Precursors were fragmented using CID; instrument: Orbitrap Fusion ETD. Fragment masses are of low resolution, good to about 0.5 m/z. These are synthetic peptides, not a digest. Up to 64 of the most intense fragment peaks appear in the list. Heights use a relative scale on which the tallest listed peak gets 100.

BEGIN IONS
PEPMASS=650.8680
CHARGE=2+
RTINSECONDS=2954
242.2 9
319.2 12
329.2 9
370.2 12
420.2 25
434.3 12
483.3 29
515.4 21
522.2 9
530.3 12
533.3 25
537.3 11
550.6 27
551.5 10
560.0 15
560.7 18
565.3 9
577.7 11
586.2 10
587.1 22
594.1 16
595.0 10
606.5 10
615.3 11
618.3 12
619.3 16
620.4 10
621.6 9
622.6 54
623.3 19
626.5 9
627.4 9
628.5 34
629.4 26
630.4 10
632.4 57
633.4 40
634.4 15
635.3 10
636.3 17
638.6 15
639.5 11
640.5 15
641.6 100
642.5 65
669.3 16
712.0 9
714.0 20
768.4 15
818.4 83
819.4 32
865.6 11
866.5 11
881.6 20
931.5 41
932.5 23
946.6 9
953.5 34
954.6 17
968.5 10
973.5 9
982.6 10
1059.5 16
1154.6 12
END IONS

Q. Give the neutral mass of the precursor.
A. Taking the proton mass 1.00728 off the m/z and then multiplying by 2 gives 1299.721 Da.

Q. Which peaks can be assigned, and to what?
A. 319.2 = y3; 420.2 = y4; 533.3 = y5; 632.4 = y6; 818.4 = y7; 931.5 = y8; 1059.5 = y9; 530.3 = y9++; 587.1 = y10++; 242.2 = b3; 370.2 = b4; 483.3 = b5; 669.3 = b6; 768.4 = b7; 881.6 = b8; 982.6 = b9; 1154.6 = b11; 615.3 = y6-NH3 or y11++; 641.6 = parent-H2O++; 819.4 = y7 isotope; 932.5 = y8 isotope

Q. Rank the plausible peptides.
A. AGIQLWVLTGDK
Confidence in the match: 95%

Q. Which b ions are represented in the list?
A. b3, b4, b5, b6, b7, b8, b9 and b11.

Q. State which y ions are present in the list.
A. y3, y4, y5, y6, y7, y8, y9 and y10.

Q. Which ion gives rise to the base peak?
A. m/z 641.6 = parent-H2O++; the whole peptide after loss of water.